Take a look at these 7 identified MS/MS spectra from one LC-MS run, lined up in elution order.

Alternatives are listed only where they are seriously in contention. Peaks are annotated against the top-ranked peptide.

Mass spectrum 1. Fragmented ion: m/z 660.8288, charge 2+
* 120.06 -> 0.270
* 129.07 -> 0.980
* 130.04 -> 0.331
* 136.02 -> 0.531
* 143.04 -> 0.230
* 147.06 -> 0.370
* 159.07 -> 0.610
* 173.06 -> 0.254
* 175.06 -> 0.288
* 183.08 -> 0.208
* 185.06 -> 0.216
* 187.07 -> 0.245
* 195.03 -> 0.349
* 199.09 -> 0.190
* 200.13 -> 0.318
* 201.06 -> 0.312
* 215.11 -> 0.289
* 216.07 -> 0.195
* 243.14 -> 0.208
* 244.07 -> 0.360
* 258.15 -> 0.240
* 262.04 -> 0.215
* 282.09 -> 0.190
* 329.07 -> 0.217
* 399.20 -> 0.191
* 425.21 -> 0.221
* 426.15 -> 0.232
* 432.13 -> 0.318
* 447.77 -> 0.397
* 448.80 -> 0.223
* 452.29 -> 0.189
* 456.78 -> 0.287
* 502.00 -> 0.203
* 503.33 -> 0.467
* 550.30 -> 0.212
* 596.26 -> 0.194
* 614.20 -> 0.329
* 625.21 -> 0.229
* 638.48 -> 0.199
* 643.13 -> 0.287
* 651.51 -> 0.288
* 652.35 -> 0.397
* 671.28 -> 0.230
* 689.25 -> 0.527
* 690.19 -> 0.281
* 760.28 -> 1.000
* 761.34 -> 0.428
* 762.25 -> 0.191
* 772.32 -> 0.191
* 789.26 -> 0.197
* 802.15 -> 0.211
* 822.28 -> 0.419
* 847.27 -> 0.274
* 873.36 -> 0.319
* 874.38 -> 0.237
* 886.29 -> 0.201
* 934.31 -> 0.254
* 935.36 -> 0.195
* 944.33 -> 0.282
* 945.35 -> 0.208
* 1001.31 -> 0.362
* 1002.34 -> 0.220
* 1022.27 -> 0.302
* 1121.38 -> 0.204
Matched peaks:
m/z 147.06: y1 +K
m/z 262.04: y2 +D
m/z 425.21: y3 +Y
m/z 822.28: y6 +SFY
m/z 1022.27: y8 +TV
m/z 1121.38: y9 +V
m/z 200.13: b2 +QA
m/z 129.07: y1-H2O
m/z 183.08: b2-NH3
m/z 282.09: b3-NH3
m/z 120.06: imm F
m/z 136.02: imm Y
Sequence: QAVTVSFYYDK
Estimated confidence: almost certain
Precursor neutral mass: 1319.643 Da

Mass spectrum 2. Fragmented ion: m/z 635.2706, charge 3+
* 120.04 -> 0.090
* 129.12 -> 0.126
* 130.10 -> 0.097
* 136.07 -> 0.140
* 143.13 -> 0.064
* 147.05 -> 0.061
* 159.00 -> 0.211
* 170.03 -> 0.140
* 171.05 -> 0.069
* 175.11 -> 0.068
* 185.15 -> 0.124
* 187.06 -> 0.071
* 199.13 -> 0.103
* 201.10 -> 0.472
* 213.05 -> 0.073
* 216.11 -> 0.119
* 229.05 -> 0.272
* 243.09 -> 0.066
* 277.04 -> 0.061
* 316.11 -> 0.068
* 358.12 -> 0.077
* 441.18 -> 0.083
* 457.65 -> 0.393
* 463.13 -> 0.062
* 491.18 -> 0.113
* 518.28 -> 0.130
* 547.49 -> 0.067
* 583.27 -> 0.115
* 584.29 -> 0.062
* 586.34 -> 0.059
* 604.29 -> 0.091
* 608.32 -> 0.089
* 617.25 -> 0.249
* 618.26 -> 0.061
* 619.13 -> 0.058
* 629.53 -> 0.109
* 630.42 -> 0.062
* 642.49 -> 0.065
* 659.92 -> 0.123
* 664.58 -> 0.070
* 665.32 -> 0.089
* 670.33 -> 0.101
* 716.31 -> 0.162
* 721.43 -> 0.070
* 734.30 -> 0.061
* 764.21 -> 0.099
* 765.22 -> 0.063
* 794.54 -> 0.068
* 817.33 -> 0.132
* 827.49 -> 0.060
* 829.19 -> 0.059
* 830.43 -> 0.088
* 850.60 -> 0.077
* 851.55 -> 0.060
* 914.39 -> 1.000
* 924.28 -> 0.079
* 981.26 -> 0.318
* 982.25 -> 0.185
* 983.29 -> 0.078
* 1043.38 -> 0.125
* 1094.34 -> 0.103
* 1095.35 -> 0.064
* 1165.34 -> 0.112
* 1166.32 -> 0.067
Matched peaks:
m/z 441.18: y3 +HRE
m/z 604.29: y4 +Y
m/z 764.21: y5 +C[Carbamidomethyl]
m/z 924.28: y6 +C[Carbamidomethyl]
m/z 981.26: y7 +G
m/z 1094.34: y8 +I
m/z 1165.34: y9 +A
m/z 583.27: y9++
m/z 664.58: y10++ +Y
m/z 721.43: y11++ +L
m/z 316.11: b2 +WE
m/z 463.13: b3 +M[Oxidation]
m/z 491.18: y7++ or b8++
m/z 629.53: precursor-H2O+++
m/z 136.07: imm Y
m/z 159.00: imm W
m/z 765.22: y5 13C
m/z 982.25: y7 13C
m/z 1095.35: y8 13C
m/z 1166.32: y9 13C
Sequence: WEM[Oxidation]LYAIGC[Carbamidomethyl]C[Carbamidomethyl]YHRE
Estimated confidence: almost certain
Precursor neutral mass: 1902.790 Da

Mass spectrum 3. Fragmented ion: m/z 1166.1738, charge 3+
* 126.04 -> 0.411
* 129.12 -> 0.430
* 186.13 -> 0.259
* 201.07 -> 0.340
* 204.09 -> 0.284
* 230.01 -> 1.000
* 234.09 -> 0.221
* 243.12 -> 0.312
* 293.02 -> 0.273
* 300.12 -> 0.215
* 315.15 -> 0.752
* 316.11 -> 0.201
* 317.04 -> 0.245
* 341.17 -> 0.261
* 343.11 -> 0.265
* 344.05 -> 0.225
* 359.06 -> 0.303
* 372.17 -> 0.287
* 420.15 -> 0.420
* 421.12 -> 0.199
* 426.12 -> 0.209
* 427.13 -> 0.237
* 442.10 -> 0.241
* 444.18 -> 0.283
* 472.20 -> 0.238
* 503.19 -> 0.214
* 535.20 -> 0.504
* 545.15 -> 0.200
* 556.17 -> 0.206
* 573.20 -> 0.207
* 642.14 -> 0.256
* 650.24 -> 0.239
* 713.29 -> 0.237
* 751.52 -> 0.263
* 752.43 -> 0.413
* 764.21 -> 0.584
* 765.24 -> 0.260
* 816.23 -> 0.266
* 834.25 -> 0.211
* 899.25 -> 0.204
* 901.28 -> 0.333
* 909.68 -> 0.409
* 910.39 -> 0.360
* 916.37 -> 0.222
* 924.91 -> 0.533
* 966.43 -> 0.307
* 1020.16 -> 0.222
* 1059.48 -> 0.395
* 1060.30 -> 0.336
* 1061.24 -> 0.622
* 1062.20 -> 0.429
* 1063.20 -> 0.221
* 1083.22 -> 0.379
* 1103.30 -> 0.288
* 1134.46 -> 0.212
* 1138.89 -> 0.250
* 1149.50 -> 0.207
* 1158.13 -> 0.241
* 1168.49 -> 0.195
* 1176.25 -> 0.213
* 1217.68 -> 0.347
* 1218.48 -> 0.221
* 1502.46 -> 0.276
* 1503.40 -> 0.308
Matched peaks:
m/z 234.09: y2 +SK
m/z 420.15: y3 +W
m/z 535.20: y4 +D
m/z 650.24: y5 +D
m/z 764.21: y7 +GG
m/z 901.28: y8 +H
m/z 1061.24: y9 +C[Carbamidomethyl]
m/z 1176.25: y10 +D
m/z 1502.46: y13 +PTQ
m/z 816.23: y14++ +K
m/z 909.68: y16++ +ST
m/z 966.43: y17++ +I
m/z 1059.48: y18++ +W
m/z 1217.68: y21++ +SND
m/z 230.01: b3 +GGD
m/z 343.11: b4 +I
m/z 472.20: b5 +E
m/z 573.20: b6 +T
m/z 916.37: b10
m/z 129.12: y1-H2O
m/z 642.14: b7-H2O
m/z 713.29: b8-H2O
m/z 899.25: b10-NH3
m/z 924.91: b18-H2O++
m/z 444.18: a5
m/z 545.15: a6
m/z 765.24: y7 13C
m/z 1062.20: y9 13C
m/z 1503.40: y13 13C
Sequence: GGDIETSANAFSNDWISTKPTQDC[Carbamidomethyl]HGGDDWSK
Estimated confidence: almost certain
Precursor neutral mass: 3495.500 Da

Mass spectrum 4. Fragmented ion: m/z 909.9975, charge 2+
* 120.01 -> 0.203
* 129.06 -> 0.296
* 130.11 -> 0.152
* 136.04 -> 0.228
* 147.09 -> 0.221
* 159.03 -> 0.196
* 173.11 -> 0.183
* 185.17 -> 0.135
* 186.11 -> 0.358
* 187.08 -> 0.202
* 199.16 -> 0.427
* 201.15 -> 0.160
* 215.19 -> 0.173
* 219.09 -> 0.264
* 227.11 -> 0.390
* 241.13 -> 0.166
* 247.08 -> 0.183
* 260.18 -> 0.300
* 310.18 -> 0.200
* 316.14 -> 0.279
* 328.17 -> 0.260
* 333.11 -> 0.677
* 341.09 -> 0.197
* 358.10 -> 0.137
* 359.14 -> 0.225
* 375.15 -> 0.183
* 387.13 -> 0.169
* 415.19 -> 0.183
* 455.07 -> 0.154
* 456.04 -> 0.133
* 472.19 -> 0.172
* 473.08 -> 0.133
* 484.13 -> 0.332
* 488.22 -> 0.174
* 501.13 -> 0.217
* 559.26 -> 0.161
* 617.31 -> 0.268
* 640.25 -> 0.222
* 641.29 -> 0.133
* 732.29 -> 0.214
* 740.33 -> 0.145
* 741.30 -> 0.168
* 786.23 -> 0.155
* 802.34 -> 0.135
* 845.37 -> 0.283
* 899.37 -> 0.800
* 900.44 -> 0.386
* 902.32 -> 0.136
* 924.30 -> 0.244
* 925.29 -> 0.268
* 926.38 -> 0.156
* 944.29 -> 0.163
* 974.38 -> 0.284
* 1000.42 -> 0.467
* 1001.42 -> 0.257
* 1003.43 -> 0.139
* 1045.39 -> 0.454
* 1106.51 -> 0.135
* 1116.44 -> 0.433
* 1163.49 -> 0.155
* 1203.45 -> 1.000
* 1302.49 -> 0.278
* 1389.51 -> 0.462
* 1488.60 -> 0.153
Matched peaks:
m/z 147.09: y1 +K
m/z 260.18: y2 +I
m/z 359.14: y3 +V
m/z 472.19: y4 +L
m/z 559.26: y5 +S
m/z 899.37: y8 +PQD
m/z 1000.42: y9 +T
m/z 1163.49: y10 +Y
m/z 227.11: b2 +II
m/z 328.17: b3 +T
m/z 129.06: y1-H2O
m/z 310.18: b3-H2O
m/z 902.32: b8-H2O
m/z 199.16: a2
m/z 802.34: b7-NH3 or y7
m/z 136.04: imm Y
m/z 900.44: y8 13C
m/z 1001.42: y9 13C
Sequence: IITVDNYTPQDSLVIK
Estimated confidence: almost certain
Precursor neutral mass: 1817.980 Da

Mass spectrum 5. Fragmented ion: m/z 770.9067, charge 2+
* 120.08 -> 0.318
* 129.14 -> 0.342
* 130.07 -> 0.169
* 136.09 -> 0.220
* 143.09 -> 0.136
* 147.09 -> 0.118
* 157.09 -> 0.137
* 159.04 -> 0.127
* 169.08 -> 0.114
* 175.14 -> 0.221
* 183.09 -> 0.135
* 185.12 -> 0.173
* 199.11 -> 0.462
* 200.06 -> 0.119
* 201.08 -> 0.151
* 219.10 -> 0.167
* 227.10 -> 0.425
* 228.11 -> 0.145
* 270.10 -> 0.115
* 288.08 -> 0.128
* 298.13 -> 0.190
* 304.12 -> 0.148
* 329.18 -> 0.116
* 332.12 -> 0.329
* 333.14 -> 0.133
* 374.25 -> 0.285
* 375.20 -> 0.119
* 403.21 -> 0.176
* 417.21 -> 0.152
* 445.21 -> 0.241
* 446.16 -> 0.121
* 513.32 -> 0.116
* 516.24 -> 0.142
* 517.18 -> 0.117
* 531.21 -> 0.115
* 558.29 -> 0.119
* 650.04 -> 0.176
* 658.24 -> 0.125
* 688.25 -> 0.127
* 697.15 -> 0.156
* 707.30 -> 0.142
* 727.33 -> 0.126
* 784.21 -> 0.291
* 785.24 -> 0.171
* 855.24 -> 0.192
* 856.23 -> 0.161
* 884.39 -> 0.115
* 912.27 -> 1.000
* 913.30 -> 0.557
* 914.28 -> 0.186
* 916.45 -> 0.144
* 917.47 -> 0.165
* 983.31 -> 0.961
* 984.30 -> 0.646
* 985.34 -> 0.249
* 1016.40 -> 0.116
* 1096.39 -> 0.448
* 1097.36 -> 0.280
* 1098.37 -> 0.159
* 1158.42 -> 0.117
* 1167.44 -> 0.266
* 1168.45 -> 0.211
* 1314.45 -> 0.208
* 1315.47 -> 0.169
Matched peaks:
m/z 175.14: y1 +R
m/z 304.12: y2 +E
m/z 697.15: y5 +YTE
m/z 784.21: y6 +S
m/z 855.24: y7 +A
m/z 912.27: y8 +G
m/z 983.31: y9 +A
m/z 1096.39: y10 +L
m/z 1167.44: y11 +A
m/z 1314.45: y12 +F
m/z 227.10: b2 +IL
m/z 374.25: b3 +F
m/z 445.21: b4 +A
m/z 558.29: b5 +L
m/z 157.09: y1-H2O
m/z 199.11: a2
m/z 417.21: a4
m/z 120.08: imm F
m/z 136.09: imm Y
m/z 785.24: y6 13C
m/z 913.30: y8 13C
m/z 984.30: y9 13C
m/z 1097.36: y10 13C
m/z 1168.45: y11 13C
m/z 1315.47: y12 13C
Sequence: ILFALAGASYTEER
Estimated confidence: almost certain
Precursor neutral mass: 1539.799 Da

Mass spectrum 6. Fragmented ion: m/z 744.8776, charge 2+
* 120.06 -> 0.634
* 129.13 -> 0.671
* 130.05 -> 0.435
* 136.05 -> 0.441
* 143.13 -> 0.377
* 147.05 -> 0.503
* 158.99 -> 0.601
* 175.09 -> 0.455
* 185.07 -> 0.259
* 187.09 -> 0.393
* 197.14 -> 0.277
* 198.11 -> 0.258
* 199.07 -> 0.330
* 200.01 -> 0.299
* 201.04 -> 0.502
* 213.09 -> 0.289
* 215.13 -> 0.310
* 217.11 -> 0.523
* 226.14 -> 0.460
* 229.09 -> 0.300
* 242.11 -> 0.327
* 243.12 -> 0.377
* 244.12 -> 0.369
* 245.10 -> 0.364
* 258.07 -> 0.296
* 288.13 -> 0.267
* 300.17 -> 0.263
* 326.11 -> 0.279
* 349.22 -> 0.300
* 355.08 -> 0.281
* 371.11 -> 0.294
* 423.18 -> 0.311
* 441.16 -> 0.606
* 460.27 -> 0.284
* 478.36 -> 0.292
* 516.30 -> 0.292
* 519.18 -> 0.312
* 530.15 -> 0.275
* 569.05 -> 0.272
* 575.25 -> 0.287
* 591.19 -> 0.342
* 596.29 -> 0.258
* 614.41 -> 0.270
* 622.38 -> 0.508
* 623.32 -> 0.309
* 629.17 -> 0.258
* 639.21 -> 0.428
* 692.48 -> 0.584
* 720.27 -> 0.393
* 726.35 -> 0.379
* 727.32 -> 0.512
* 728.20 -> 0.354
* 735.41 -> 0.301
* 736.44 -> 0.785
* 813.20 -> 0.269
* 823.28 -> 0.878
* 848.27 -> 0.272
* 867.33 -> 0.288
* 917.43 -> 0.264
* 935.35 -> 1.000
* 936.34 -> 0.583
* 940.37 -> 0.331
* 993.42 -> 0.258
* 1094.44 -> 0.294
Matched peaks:
m/z 147.05: y1 +K
m/z 349.22: y3 +TT
m/z 478.36: y4 +E
m/z 591.19: y5 +L
m/z 720.27: y6 +E
m/z 848.27: y7 +Q
m/z 935.35: y8 +S
m/z 326.11: b3 +[Gln->pyro-Glu]-QIT
m/z 441.16: b4 +D
m/z 129.13: y1-H2O
m/z 460.27: y4-H2O
m/z 917.43: y8-H2O
m/z 423.18: b4-H2O
m/z 993.42: b9-H2O
m/z 197.14: a2
m/z 936.34: y8 13C
Sequence: [Gln->pyro-Glu]-QITDLSQELETTK
Estimated confidence: almost certain
Precursor neutral mass: 1487.741 Da

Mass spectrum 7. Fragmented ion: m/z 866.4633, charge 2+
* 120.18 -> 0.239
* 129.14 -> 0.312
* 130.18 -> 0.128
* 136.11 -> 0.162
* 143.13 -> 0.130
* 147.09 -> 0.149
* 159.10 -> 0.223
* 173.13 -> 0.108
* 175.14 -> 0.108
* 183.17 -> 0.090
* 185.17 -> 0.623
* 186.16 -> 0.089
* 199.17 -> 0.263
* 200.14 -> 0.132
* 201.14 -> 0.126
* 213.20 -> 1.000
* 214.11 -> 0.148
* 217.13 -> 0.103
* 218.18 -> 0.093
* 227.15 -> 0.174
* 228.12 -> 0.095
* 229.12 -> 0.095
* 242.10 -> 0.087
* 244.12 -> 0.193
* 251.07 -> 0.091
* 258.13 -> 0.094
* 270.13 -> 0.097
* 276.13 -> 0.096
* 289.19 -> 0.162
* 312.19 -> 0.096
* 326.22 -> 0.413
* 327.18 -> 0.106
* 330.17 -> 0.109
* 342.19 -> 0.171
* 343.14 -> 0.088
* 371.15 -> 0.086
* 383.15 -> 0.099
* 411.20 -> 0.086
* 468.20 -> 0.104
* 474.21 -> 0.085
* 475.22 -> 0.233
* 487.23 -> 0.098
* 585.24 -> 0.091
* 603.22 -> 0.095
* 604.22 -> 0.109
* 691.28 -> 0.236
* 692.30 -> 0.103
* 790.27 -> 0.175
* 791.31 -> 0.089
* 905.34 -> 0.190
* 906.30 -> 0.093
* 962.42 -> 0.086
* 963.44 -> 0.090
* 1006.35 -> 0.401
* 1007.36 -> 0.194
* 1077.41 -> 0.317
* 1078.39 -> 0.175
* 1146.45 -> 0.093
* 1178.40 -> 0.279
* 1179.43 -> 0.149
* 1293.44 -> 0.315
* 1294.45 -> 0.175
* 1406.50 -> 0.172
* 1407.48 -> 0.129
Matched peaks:
m/z 147.09: y1 +K
m/z 289.19: y3 +AA
m/z 475.22: y4 +W
m/z 604.22: y5 +E
m/z 691.28: y6 +S
m/z 790.27: y7 +V
m/z 905.34: y8 +D
m/z 1006.35: y9 +T
m/z 1077.41: y10 +A
m/z 1178.40: y11 +T
m/z 1293.44: y12 +D
m/z 1406.50: y13 +L
m/z 213.20: b2 +LV
m/z 326.22: b3 +I
m/z 129.14: y1-H2O
m/z 185.17: a2
m/z 411.20: a4
m/z 159.10: imm W
m/z 692.30: y6 13C
m/z 791.31: y7 13C
m/z 906.30: y8 13C
m/z 1007.36: y9 13C
m/z 1078.39: y10 13C
m/z 1179.43: y11 13C
m/z 1294.45: y12 13C
m/z 1407.48: y13 13C
Sequence: LVILDTATDVSEWAAK
Estimated confidence: almost certain
Precursor neutral mass: 1730.912 Da

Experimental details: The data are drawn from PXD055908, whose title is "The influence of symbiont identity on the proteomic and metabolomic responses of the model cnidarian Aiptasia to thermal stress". Taxonomy: Exaiptasia diaphana. Digestion of the proteins employed trypsin. Instrument = Orbitrap Fusion Lumos; fragmentation = HCD. Fragment masses are of low resolution, good to about 0.5 m/z.